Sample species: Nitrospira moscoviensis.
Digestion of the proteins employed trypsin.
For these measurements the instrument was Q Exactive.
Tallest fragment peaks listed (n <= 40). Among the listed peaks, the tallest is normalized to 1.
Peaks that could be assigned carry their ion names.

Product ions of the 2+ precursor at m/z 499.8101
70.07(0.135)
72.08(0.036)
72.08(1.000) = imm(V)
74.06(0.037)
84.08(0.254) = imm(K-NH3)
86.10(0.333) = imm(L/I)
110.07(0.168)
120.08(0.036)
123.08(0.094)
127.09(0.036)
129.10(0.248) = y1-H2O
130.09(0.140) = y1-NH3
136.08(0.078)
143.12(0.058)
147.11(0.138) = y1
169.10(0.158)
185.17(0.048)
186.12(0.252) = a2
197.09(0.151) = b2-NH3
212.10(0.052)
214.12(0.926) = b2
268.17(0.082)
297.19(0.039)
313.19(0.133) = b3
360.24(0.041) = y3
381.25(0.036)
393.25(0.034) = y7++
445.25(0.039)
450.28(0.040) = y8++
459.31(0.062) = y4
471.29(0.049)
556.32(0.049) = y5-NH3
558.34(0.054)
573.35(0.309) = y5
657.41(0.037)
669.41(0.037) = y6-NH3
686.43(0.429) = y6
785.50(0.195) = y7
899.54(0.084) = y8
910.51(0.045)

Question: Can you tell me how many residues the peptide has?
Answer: 9 residues.

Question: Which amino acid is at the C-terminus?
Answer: Lysine (K)

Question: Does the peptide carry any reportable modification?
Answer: Negative.

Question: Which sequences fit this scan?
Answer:
1. VNVLNVRGK: 0.99